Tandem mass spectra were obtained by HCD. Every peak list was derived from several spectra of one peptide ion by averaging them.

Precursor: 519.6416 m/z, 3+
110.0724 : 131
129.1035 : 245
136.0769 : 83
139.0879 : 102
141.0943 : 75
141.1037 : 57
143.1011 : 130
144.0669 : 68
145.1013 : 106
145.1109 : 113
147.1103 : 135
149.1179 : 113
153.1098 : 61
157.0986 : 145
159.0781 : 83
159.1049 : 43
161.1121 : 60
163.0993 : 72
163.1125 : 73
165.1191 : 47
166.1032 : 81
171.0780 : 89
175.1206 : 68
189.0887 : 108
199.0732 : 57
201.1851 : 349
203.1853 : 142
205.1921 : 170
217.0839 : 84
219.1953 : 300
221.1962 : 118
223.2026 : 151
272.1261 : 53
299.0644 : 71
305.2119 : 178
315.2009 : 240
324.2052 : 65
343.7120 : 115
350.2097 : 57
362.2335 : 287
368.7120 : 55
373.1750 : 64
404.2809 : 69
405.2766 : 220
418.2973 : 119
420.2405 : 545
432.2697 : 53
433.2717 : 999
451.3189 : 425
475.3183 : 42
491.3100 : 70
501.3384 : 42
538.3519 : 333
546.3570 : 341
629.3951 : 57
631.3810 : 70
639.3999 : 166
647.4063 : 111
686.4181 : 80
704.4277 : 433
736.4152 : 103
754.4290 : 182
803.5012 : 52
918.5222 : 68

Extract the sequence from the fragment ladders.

The 3+ precursor ion, m/z 519.6416, has neutral mass 1555.903 Da.

y ladder as read from the C-terminus, with water plus a proton (19.018) as the base:
y1 451.3189: +432.3011 = K(+304.21)
y2 538.3519: +87.0330 = S
y3 639.3999: +101.0480 = T
y4 754.4290: +115.0291 = D
MH+ exceeds the last y ion by 802.48, corresponding to a gap, not read here

b ladder from the N-terminus, baseline proton = 1.007:
b1 362.2335: +361.2262 = G with the terminal +304.21
b2 433.2717: +71.0382 = A
b3 546.3570: +113.0853 = L/I
b4 647.4063: +101.0493 = T
b5 704.4277: +57.0214 = G
b6 803.5012: +99.0735 = V
b7 918.5222: +115.0210 = D
Taking water and the last b ion from MH+ leaves 620.38 = a gap, not read here

The peptide assignment is [iTRAQ8plex]-GAITGVDTSK[iTRAQ8plex], for which the calculated mass is 1555.903 Da. Telling L from I takes more than these masses.

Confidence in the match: 99%
Interpreted peaks: 433.2717 (b2); 704.4277 (b5); 451.3189 (y1); 546.3570 (b3); 538.3519 (y2); 362.2335 (b1); 129.1035 (int. GV-CO); 405.2766 (a2); 754.4290 (y4); 305.2119 (whole tag); 639.3999 (y3); 157.0986 (int. GV); 647.4063 (b4); 189.0887 (int. TS); 736.4152 (y4-H2O); 171.0780 (int. TS-H2O); 217.0839 (int. DT); 159.0781 (int. TG); 686.4181 (b5-H2O); 918.5222 (b7); 373.1750 (int. TGVD); 629.3951 (b4-H2O); 199.0732 (int. DT-H2O); 368.7120 (y4-H2O 2+); 272.1261 (int. GVD); 803.5012 (b6)